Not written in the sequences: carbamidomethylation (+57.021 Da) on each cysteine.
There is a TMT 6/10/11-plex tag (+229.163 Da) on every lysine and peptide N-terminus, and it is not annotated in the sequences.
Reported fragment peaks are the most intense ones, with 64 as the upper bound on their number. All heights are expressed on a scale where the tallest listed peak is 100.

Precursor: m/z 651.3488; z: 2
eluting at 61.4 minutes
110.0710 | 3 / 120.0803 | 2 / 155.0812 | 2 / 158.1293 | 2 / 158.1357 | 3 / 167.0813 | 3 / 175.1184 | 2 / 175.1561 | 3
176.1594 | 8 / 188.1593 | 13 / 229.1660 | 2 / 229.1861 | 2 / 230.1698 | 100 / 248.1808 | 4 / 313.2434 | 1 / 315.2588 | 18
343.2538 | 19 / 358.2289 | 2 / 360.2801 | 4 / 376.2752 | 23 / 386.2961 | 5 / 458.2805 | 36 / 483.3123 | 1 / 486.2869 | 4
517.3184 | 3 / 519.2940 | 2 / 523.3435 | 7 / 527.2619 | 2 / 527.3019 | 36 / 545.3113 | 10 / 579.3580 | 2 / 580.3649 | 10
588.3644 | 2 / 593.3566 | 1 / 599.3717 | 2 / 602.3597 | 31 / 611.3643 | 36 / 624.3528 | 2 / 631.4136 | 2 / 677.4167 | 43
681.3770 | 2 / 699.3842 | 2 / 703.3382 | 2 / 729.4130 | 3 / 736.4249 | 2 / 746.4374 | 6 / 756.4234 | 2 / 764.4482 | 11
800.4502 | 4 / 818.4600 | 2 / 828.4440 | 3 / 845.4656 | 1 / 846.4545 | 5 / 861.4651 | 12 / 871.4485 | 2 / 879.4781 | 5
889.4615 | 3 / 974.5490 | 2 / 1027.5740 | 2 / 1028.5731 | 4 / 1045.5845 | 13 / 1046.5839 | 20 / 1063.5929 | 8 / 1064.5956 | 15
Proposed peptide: IDS(ph)PGFK 0.99
Molecular formula: C51[13C]8H95N10[15N]2O18P
Calculated mass: 1300.6834 Da
Precursor error: -0.3 ppm
Bond coverage: 6 of 6
Protein match: Tight junction protein 1 (TJP1, Q07157)
Protein's organism: Homo sapiens
Neutral mass: 1300.683 Da
Order not shown by the fragments: none
Annotation: {"y1": 376.28, "y2": 523.34, "y3": 580.36, "y4": 677.42, "b1": 343.25, "b2": 458.28, "y5-98": 746.44, "y6-98": 861.47, "b3-98": 527.30, "b4-98": 624.35, "b5-98": 681.38, "b6-98": 828.44, "a1": 315.26, "precursor-98^2": 602.36, "internal-PG": 155.08, "immonium F": 120.08, "tag ion": 230.17}

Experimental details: The specimen is from Homo sapiens. Phosphoproteomics of three human biliary tract cancer cell lines treated briefly with the LAT1 inhibitor JPH203 versus untreated controls. Cells were treated for 15 or 30 minutes to find immediate phosphorylation signaling changes. Sample details: material: biliary tract cancer cells; strain: KKU-213; time: 30 min; extract: Fe(III)-IMAC phosphopeptide enrichment. The enzyme used for digestion was trypsin. Which instrument? Q Exactive.